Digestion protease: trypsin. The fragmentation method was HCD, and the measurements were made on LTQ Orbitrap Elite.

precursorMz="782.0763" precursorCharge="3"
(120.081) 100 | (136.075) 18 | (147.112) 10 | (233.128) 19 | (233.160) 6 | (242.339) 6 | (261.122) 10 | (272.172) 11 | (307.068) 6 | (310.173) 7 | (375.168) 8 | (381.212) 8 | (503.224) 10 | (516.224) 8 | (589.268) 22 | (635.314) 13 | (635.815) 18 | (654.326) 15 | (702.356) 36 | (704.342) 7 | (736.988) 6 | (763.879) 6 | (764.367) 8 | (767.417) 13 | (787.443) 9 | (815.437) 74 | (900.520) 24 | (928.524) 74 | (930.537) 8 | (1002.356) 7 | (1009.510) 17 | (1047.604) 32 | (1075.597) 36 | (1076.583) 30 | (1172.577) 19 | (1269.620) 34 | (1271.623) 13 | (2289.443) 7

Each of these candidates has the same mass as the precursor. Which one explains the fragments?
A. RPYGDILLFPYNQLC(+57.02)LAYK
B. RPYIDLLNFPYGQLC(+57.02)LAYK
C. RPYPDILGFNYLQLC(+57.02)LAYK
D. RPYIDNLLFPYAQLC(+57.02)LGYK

A

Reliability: 99%
Peaks accounted for: 147.11: y1 | 310.17: y2 | 381.21: y3 | 654.33: y5 | 767.42: y6 | 1009.51: y8 | 1172.58: y9 | 1269.62: y10 | 635.31: y10²⁺ | 589.27: b5 | 702.36: b6 | 815.44: b7 | 928.52: b8 | 1075.60: b9 | 787.44: a7 | 233.13: int. PY-CO | 261.12: int. PY | 503.22: int. PYNQ | 516.22: int. NQLC(+57.02) | 120.08: F immonium | 136.08: Y immonium | 635.82: y10²⁺+i